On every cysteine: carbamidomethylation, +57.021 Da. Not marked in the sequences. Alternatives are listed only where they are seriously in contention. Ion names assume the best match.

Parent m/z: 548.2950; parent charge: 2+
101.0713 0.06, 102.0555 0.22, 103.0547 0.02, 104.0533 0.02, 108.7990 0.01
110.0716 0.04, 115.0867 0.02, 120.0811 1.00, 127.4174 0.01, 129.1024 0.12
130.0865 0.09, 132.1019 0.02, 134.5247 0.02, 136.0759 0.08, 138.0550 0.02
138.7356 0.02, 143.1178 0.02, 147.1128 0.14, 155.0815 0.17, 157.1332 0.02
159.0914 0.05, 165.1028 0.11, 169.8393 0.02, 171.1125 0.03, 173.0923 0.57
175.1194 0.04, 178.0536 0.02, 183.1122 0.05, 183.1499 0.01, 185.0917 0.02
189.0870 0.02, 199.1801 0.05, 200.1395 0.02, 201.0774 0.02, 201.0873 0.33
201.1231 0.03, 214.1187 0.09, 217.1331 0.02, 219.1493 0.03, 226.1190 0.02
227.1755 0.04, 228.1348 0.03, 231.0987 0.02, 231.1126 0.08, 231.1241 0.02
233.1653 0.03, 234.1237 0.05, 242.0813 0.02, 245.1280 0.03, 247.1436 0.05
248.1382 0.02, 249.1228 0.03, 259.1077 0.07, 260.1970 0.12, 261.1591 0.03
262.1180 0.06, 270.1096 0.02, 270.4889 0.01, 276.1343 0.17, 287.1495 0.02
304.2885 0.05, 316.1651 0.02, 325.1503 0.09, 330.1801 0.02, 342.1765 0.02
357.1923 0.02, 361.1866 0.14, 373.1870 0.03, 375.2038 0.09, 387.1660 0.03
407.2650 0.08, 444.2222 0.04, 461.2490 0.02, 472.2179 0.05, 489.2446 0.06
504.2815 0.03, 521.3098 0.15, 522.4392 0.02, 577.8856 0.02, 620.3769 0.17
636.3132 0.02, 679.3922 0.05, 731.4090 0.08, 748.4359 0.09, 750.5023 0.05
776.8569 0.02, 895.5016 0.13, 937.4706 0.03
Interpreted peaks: {"y1 +K": 147.1128, "y2 +L": 260.1970, "y3 +F": 407.2650, "y4 +N": 521.3098, "y4^2": 261.1591, "y5 +V": 620.3769, "y6 +Q": 748.4359, "y7 +F": 895.5016, "b2 +AE": 201.0873, "y1-H2O": 129.1024, "y1-NH3": 130.0865, "y4-NH3": 504.2815, "y6-NH3": 731.4090, "a2": 173.0923, "internal QV-CO": 200.1395, "internal VN": 214.1187, "internal QV": 228.1348, "internal NF-CO": 234.1237, "internal FQ-CO": 248.1382, "internal NF": 262.1180, "internal FQ": 276.1343, "internal QVN": 342.1765, "internal VNF": 361.1866, "internal FQV": 375.2038, "internal FQVN": 489.2446, "imm(Q)": 101.0713, "imm(E)": 102.0555, "imm(F)": 120.0811}
Leading candidate: AEFQVNFLK
Confidence: 99%
Elemental formula: C52H78N12O14 | Monoisotopic mass: 1094.5760 Da | Precursor error: -0.5 ppm | Matched intensity: 68% | Backbone bonds with an ion: 7 of 8 | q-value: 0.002 | Peptide ends: one end was not made by the enzyme | Order taken from the database: A1-E2

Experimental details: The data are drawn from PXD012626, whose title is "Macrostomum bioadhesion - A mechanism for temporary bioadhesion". Sample source (organism): Macrostomum lignano. Experimental condition: strain: DV1. The peptides result from digestion with trypsin. The instrument was Q Exactive, and the fragmentation method was HCD.